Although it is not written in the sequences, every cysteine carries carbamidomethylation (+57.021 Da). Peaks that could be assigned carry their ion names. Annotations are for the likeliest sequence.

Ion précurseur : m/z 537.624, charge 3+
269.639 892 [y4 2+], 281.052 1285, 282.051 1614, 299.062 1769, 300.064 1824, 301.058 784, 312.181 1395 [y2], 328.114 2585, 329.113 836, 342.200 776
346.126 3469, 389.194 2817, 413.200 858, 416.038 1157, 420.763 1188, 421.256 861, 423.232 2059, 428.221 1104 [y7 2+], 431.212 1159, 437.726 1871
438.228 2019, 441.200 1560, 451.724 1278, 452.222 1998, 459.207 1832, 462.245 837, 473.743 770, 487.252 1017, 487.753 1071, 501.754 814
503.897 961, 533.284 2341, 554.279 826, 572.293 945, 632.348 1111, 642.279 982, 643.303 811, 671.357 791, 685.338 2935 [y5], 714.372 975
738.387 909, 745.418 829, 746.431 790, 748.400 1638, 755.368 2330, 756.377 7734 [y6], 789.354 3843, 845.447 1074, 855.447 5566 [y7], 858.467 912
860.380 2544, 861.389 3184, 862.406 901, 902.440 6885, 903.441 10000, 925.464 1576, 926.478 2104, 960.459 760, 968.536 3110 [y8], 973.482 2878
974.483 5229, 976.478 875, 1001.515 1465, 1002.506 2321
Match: AITEDILVAFPEHR, probability 0.90
Modified residues: none | Formula: C73H115N19O22 | Calculated mass: 1609.8464 Da | Bond coverage: 6 of 13 | Protein match: FHA domain protein (MXAN_4648, Q1D3F9) | Position in protein: 361-374 | Taxon: Myxococcus xanthus | Order not shown by the fragments: A1-I6, P11-E12, H13-R14

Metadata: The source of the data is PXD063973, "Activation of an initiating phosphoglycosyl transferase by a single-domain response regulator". Organism of origin: Myxococcus xanthus DK 1622. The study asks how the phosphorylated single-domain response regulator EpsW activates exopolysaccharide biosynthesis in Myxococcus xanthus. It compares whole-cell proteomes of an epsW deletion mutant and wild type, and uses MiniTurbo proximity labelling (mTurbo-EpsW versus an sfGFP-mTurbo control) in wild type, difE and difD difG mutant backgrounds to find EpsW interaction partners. The sample: strain: DK1622 background; material: cells. The proteins were cleaved with trypsin. Acquisition: HCD on Orbitrap Exploris 480.